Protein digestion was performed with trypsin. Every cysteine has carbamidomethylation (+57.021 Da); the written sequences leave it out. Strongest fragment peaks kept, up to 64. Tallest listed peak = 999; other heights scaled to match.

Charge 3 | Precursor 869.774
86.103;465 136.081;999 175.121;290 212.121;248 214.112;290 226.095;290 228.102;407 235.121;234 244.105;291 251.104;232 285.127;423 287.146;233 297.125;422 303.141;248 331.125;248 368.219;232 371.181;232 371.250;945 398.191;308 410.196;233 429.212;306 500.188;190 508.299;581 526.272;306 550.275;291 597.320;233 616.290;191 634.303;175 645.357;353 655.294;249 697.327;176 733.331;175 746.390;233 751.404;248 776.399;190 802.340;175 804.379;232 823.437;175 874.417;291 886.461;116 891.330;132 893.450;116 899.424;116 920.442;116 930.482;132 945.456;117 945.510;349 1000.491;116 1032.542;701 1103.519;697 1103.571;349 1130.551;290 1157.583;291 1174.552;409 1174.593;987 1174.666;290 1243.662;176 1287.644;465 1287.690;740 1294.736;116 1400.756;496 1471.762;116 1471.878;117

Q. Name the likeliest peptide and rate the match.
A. GLYSNEAGLGSSAIIAASAQTHHPVR - 0.99

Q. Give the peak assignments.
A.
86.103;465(?) 136.081;999(?) 175.121;290(y_1) 212.121;248(?) 214.112;290(?) 226.095;290(?) 228.102;407(?) 235.121;234(?) 244.105;291(?) 251.104;232(?) 285.127;423(?) 287.146;233(?) 297.125;422(?) 303.141;248(?) 331.125;248(int. SNE) 368.219;232(?) 371.181;232(?) 371.250;945(y_3) 398.191;308(?) 410.196;233(?) 429.212;306(y_7-NH3²⁺) 500.188;190(?) 508.299;581(y_4) 526.272;306(?) 550.275;291(?) 597.320;233(?) 616.290;191(?) 634.303;175(?) 645.357;353(y_5) 655.294;249(?) 697.327;176(?) 733.331;175(?) 746.390;233(y_6) 751.404;248(?) 776.399;190(?) 802.340;175(?) 804.379;232(?) 823.437;175(y_16²⁺) 874.417;291(?) 886.461;116(?) 891.330;132(?) 893.450;116(?) 899.424;116(?) 920.442;116(?) 930.482;132(?) 945.456;117(b_10-NH3) 945.510;349(y_8) 1000.491;116(?) 1032.542;701(y_9) 1103.519;697(?) 1103.571;349(y_10) 1130.551;290(?) 1157.583;291(y_11-NH3) 1174.552;409(?) 1174.593;987(y_11) 1174.666;290(?) 1243.662;176(?) 1287.644;465(?) 1287.690;740(y_12) 1294.736;116(?) 1400.756;496(y_13) 1471.762;116(y_14) 1471.878;117(?)